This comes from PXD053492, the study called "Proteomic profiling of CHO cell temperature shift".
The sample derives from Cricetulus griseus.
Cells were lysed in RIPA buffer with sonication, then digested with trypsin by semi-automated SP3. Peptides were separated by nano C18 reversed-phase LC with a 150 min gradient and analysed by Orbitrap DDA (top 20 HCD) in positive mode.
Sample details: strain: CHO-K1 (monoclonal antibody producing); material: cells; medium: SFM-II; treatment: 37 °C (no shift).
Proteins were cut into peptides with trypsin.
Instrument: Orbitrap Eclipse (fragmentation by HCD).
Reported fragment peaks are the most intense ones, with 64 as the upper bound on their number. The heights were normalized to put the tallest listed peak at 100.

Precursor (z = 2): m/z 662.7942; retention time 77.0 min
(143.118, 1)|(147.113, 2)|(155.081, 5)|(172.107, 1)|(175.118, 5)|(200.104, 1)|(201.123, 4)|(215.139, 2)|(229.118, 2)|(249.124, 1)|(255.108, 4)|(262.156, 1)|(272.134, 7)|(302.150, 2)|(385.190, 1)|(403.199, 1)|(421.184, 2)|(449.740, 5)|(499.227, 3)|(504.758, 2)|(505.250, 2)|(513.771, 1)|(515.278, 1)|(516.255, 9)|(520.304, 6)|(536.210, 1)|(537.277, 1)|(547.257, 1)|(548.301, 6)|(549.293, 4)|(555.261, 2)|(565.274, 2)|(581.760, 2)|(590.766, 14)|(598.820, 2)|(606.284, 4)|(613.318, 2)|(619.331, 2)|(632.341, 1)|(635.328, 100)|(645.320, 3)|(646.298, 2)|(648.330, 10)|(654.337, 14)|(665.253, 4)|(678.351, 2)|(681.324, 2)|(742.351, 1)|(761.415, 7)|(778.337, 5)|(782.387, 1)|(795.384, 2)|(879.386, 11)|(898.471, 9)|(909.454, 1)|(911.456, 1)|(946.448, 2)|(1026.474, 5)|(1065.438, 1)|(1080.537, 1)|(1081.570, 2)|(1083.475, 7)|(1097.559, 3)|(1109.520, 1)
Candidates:
1. GSPGFTLEDMDR	0.99
Mods: none; Elemental formula: C55H85N15O21S; Mass error: -2.0 ppm; Matched intensity: 18%; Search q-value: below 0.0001; Observed mass: 1323.574 Da; Order not fixed by the main ion series: G1-S2, G4-F5, M10-D11
Peak annotations: 175.118: y1+, 421.184: y3+, 536.210: y4+, 665.253: y5+, 778.337: y6+, 879.386: y7+, 1083.475: y9+, 590.766: y10++, 272.134: y2-H2O+, 581.760: y10-H2O++